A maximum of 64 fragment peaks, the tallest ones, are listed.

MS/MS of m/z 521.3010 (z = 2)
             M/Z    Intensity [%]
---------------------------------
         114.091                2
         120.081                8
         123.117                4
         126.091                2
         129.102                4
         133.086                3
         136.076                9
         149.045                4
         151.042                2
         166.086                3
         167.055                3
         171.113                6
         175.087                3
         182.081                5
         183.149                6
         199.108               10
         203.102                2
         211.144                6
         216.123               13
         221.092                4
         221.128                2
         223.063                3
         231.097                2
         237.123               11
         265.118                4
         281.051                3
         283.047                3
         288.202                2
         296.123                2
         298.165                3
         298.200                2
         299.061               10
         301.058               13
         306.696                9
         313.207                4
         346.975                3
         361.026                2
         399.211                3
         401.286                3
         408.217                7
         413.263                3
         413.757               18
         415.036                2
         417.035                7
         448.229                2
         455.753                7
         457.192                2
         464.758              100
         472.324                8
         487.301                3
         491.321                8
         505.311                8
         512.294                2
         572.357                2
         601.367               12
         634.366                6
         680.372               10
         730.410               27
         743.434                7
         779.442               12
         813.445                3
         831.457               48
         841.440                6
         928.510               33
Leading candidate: IPTEEALRL (confident, 99%)
Chemical formula: C46H80N12O15 | Monoisotopic mass: 1040.5866 Da | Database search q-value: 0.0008 | Stretches of unproven order: none
Peak identities:
288.202 y2
401.286 y3
472.324 y4
601.367 y5
730.410 y6
831.457 y7
928.510 y8
464.758 y8^2
211.144 b2
455.753 b8^2
114.091 y1-H2O
813.445 y7-H2O
183.149 a2
512.294 parent-H2O^2
171.113 int PT-CO
199.108 int PT
203.102 int TE-CO
231.097 int TE
457.192 int PTEE

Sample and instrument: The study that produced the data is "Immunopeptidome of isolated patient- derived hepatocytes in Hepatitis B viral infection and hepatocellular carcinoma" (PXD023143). Material from Homo sapiens was analysed. Sample details: extract: HLA-I bound peptides (immunoprecipitation). Measurement was carried out with no protease digestion. Instrument: Orbitrap Fusion Lumos, HCD.